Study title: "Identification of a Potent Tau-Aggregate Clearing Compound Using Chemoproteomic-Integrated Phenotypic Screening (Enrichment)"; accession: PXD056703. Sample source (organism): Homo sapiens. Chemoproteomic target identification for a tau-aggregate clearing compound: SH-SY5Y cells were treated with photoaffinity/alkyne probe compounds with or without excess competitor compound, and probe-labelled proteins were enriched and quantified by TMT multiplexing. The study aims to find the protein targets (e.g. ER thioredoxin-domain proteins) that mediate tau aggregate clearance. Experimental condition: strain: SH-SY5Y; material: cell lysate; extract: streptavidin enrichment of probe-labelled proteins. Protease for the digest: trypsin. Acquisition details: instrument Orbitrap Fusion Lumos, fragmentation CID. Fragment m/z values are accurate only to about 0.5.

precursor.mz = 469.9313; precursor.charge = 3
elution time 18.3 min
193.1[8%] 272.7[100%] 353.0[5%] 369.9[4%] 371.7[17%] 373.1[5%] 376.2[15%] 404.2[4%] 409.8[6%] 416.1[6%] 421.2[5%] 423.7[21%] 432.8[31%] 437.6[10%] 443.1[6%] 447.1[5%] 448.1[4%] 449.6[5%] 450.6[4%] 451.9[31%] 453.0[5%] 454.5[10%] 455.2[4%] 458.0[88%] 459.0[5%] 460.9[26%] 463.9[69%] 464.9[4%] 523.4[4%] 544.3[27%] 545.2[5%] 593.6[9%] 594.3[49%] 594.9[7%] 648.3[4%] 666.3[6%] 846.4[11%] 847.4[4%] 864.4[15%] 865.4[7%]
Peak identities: 272.7 [y3++], 463.9 [prec-H2O+++], 432.8 [b8++], 544.3 [y3], 423.7 [b8-H2O++], 371.7 [y5++], 864.4 [b8], 376.2 [y1], 846.4 [b8-H2O], 865.4 [b8 13C], 666.3 [b6], 545.2 [y3 13C], 648.3 [b6-H2O]
Proposed sequence: EGRPPEPTPAK[+229.1629] [likely]
Measured neutral mass: 1406.772 Da